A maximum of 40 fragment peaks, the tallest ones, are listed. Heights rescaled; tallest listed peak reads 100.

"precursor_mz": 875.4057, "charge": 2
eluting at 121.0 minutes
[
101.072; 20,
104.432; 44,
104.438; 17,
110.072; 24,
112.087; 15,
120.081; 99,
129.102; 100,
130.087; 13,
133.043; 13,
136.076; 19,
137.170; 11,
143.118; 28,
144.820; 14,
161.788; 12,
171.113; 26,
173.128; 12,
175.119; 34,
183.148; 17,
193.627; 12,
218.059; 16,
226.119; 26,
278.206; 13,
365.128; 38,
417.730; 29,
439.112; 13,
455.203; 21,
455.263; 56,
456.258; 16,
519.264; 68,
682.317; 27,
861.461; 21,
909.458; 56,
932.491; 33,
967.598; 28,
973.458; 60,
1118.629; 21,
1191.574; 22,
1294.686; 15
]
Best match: VAFGC[+57.0215]LEPGHYPAGM[+15.9949]K [90%]
Modified residues: carbamidomethylation on C5 and oxidation on M15; Monoisotopic mass: 1748.8014 Da; Source protein: Copper-binding protein, plastocyanin/azurin family (L490_4405, A0ABR4RLE9); Measured neutral mass: 1748.797 Da; Order not shown by the fragments: V1-A2, F3-E7, P8-H10, P12-K16
Interpreted peaks: 110.072 imm H | 120.081 imm F | 129.102 y1-H2O | 130.087 y1-NH3 | 133.043 imm C(cam) | 136.076 imm Y | 143.118 a2 | 171.113 b2 | 226.119 PAG internal | 365.128 FGC[+57.0215] internal | 455.203 PGHY internal | 455.263 y5-CH4SO | 519.264 y5 | 682.317 y6 | 909.458 y9-CH4SO | 973.458 y9

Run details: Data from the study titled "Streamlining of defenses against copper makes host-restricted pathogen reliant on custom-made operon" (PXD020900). Sample from Bordetella bronchiseptica. The sample: material: cells; medium: Stainer-Scholte medium. The sample was digested using trypsin. Spectrometer: Q Exactive.